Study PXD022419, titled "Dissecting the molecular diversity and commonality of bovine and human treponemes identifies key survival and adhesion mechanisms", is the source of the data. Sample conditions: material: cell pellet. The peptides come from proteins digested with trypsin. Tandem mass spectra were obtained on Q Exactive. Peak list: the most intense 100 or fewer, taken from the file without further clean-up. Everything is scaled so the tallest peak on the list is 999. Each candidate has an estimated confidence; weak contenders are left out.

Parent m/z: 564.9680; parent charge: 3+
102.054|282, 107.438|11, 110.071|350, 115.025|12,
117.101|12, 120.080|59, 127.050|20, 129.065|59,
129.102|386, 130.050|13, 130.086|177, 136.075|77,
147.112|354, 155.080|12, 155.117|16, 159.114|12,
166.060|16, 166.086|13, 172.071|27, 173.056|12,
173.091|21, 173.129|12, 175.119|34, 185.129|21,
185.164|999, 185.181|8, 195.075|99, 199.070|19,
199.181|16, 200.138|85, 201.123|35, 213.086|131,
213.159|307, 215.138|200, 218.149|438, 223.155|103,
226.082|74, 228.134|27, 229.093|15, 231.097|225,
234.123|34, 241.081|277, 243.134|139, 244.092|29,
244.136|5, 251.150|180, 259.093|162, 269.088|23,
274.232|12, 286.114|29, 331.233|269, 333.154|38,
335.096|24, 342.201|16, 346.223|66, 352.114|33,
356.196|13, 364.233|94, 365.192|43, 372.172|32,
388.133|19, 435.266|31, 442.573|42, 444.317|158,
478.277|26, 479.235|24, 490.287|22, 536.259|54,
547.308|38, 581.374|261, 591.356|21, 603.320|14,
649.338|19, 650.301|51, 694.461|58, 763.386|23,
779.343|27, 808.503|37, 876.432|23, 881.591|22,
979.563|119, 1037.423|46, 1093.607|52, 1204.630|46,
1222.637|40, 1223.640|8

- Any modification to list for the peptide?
  Nope.

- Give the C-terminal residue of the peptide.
  The residue is lysine (K).

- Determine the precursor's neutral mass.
  In daltons, 1691.882, from (m/z − 1.00728) × 3.

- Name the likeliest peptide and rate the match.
  VLEEENGNNIHIIAK
Confidence in the match: almost certain, 99%

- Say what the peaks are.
  147.112 (y1) | 218.149 (y2) | 331.233 (y3) | 444.317 (y4) | 581.374 (y5) | 694.461 (y6) | 808.503 (y7) | 979.563 (y9) | 490.287 (y9^2) | 1093.607 (y10) | 547.308 (y10^2) | 213.159 (b2) | 342.201 (b3) | 129.102 (y1-18) | 130.086 (y1-17) | 200.138 (y2-18) | 201.123 (y2-17) | 1204.630 (y11-18) | 603.320 (y11-17^2) | 185.164 (a2) | 172.071 (internal NG) | 185.129 (internal IA) | 215.138 (internal LE-28) | 223.155 (internal IH-28) | 226.082 (internal EN-18) | 228.134 (internal NI) | 229.093 (internal NN) | 231.097 (internal EE-28) | 241.081 (internal EE-18) | 243.134 (internal LE) | 244.092 (internal EN) | 251.150 (internal IH) | 259.093 (internal EE) | 286.114 (internal NGN) | 364.233 (internal IHI) | 365.192 (internal NIH) | 372.172 (internal LEE) | 388.133 (internal EEE) | 478.277 (internal NIHI) | 479.235 (internal NNIH) | 102.054 (imm(E)) | 110.071 (imm(H)) | 244.136 (internal LE M+1)

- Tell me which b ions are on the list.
  b2 and b3.

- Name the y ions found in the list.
  y1, y2, y3, y4, y5, y6, y7, y9 and y10.

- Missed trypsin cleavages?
  None present.